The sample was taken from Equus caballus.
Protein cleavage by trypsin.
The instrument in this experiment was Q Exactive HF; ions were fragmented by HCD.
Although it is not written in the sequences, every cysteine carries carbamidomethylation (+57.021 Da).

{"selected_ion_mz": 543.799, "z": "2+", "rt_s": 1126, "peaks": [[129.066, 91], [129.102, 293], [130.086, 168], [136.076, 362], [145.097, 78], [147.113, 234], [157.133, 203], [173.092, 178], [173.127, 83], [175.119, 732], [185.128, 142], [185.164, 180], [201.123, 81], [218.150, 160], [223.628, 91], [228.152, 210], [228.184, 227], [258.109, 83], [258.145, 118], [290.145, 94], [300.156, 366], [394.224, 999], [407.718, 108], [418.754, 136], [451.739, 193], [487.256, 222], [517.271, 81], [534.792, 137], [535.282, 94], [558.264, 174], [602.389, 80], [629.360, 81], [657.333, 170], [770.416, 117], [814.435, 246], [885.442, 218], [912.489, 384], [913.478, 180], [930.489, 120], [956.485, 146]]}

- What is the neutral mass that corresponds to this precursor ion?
  1085.583 Da. Working: subtract the proton mass 1.00728 from the m/z, then multiply by 2.

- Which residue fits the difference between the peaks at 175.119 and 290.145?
  That is a gap of 115.026, so it matches aspartate (D) (residue mass 115.027).

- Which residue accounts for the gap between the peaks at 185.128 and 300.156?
  The gap amounts to 115.028; the matching residue is aspartate (D) at residue mass 115.027.

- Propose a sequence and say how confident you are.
  LADLVERDR, probability 0.99

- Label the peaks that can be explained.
  157.133 is a2, 175.119 is y1, 185.128 is b2, 290.145 is y2, 300.156 is b3, 394.224 is y6(2+), 451.739 is y7(2+), 487.256 is y8(2+), 534.792 is precursor-H2O(2+), 535.282 is precursor-NH3(2+), 558.264 is y4-NH3, 657.333 is y5-NH3, 770.416 is y6-NH3, 885.442 is y7-NH3, 956.485 is y8-NH3

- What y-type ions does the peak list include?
  y1, y2, y6, y7 and y8.

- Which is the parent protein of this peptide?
  Aldehyde dehydrogenase 1A1 (ALDH1A1, P15437), residues 92 to 100; it is shared, with other genes numbering 2.

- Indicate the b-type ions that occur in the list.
  b2 and b3.

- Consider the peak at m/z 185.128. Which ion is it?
  m/z 185.128 is b2: the first 2 residues (LA), charge 1+.